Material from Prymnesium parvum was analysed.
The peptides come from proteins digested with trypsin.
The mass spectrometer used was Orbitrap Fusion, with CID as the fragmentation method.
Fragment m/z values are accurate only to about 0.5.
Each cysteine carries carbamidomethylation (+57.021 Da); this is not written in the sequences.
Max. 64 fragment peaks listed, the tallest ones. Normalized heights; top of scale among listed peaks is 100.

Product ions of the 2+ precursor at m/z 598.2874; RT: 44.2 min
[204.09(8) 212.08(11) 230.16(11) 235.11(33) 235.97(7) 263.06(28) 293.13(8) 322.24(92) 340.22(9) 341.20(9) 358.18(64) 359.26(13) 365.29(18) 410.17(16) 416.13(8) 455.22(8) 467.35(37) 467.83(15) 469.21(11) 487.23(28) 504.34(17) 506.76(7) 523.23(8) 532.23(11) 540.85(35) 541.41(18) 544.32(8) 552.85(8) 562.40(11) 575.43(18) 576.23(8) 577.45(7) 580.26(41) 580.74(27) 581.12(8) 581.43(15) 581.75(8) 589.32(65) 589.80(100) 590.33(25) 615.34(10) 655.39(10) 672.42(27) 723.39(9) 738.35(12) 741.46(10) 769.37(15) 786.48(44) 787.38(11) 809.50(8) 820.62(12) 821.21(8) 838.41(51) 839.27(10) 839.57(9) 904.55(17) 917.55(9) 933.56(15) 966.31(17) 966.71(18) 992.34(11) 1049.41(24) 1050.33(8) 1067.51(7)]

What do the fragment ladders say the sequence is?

Neutral precursor mass: 1194.560 Da, from m/z 598.2874 at charge 2+.

Beginning at water plus a proton (19.018), read the y ions from the C-terminus:
y? 358.18: +339.16 = a stretch that the mass alone does not identify
y? 487.23: +129.05 = E
y? 615.34: +128.11 = K/Q
y? 672.42: +57.08 = G
y? 786.48: +114.06 = N
y? 933.56: +147.08 = F
MH+ minus the last y ion: 262.01 = a gap that may be D + F, or D + M(+15.99), or M + M, or V + Y (this step gives no order)

With a proton (1.007) as the starting point, the b ladder from the N-terminus reads:
b2 263.06: +262.05 = a gap that may be D + F, or D + M(+15.99), or M + M, or V + Y (this step gives no order)
b3 410.17: +147.11 = F
b? 838.41: +428.24 = a stretch that the mass alone does not identify
b? 1049.41: +211.00 = a gap that may be N + P (this step gives no order)
From the last b ion up to MH+ less water: 128.15 = K/Q

The steps fix [262.05 Da]FNG(K/Q)E[211.00 Da](K/Q), where a mass stands for residues that they leave open.

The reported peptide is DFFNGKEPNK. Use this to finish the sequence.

262.05 Da is DF, whose residues add up to 262.095.
211.00 Da is PN, whose residues add up to 211.096.
The peptide's calculated mass is 1194.567 Da.

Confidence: very high, 99%
Peak assignments:
* 358.18 = y3
* 487.23 = y4
* 615.34 = y5
* 672.42 = y6
* 786.48 = y7
* 933.56 = y8
* 467.35 = y8^2
* 540.85 = y9^2
* 263.06 = b2
* 410.17 = b3
* 838.41 = b7
* 1049.41 = b9
* 340.22 = y3-H2O
* 469.21 = y4-H2O
* 769.37 = y7-NH3
* 821.21 = b7-NH3
* 235.11 = a2
* 589.32 = precursor-H2O^2
* 359.26 = y3+i
* 787.38 = y7+i
* 839.27 = b7+i
* 1050.33 = b9+i